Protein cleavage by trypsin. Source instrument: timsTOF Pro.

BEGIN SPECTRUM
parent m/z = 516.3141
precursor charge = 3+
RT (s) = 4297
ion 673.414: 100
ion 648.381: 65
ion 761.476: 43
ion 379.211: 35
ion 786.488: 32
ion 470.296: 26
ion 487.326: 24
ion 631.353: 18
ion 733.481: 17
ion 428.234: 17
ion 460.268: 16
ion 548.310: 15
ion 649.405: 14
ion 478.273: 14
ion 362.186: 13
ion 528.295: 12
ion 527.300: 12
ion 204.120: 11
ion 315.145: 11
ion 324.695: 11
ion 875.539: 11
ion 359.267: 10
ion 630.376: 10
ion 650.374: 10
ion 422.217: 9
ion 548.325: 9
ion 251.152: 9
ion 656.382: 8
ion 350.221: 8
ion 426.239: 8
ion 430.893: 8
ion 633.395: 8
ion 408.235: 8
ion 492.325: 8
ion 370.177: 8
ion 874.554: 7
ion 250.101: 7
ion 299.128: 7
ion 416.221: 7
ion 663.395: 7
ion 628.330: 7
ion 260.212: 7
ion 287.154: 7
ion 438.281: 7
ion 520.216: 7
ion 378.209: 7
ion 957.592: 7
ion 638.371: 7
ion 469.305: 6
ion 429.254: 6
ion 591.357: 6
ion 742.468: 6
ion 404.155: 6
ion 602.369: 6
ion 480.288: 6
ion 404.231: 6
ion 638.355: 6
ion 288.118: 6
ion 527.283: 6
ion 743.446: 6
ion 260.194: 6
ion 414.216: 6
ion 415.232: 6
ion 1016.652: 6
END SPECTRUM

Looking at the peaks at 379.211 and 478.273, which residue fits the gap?
Observed 99.062, residue mass 99.068, matched to valine (V).

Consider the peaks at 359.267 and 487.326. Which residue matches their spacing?
It works out to 128.059, which fits glutamine (Q) (residue mass 128.059).

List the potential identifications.
1. QHLVLGLLWQVIK: 0.99

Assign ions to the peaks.
- 251.152: internal HL
- 260.194: y2
- 315.145: internal WQ
- 324.695: b6 2+
- 350.221: internal HLV
- 359.267: y3
- 362.186: b3-NH3
- 379.211: b3
- 414.216: internal WQV
- 460.268: b4-H2O
- 470.296: y4-NH3
- 478.273: b4
- 487.326: y4
- 527.300: internal LWQV
- 591.357: b5
- 630.376: b6-H2O
- 631.353: b6-NH3
- 648.381: b6
- 656.382: y5-NH3
- 673.414: y5
- 743.446: b7-H2O
- 761.476: b7
- 786.488: y6
- 874.554: b8

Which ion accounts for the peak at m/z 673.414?
For m/z 673.414, the assignment is y5: the last 5 residues (WQVIK), charge 1+.

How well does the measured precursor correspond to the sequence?
The calculated m/z is 516.3204, so the error is -12.3 ppm.